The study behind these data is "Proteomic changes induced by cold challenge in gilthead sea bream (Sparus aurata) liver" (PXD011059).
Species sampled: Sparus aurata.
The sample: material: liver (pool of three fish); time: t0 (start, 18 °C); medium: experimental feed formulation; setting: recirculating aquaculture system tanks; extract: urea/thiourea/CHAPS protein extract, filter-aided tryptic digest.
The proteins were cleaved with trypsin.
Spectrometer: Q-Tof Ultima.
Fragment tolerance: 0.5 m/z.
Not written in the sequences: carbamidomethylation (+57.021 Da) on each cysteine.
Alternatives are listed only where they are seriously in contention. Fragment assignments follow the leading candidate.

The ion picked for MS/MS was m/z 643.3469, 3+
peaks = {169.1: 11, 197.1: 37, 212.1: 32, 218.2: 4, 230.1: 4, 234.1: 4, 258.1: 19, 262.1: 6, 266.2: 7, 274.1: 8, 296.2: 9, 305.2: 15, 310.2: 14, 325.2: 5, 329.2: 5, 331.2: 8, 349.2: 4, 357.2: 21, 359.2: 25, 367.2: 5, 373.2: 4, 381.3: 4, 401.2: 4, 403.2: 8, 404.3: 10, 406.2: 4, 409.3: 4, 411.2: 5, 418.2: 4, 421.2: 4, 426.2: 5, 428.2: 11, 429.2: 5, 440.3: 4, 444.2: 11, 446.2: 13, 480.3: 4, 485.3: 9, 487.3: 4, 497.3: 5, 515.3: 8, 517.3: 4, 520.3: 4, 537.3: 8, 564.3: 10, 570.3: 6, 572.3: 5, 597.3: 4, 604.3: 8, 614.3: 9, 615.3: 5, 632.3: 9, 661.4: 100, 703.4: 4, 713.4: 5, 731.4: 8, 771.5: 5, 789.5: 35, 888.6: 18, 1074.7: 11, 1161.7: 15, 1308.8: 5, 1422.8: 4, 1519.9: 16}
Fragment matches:
mz,ion
218.2,y2 +AK
305.2,y3 +S
404.3,y4 +V
564.3,y5 +C
661.4,y6 +P
331.2,y6^2
789.5,y7 +K
888.6,y8 +V
1074.7,y9 +W
359.2,y9^3
1161.7,y10 +S
1308.8,y11 +F
1422.8,y12 +N
1519.9,y13 +P
197.1,b2 +VP
296.2,b3 +V
409.3,b4 +L
428.2,b8^2
570.3,b10^2 +WV
771.5,y7-H2O
169.1,a2
381.3,a4
Putative peptide: VPVLPNFSWVKPCVSAK (confidence 99%)
Modifications: only the fixed ones
Calculated mass: 1927.0390 Da
Bonds covered: 14 of 16
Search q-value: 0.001
Protein's organism: Sparus aurata
Order taken from the database: V1-P2, A16-K17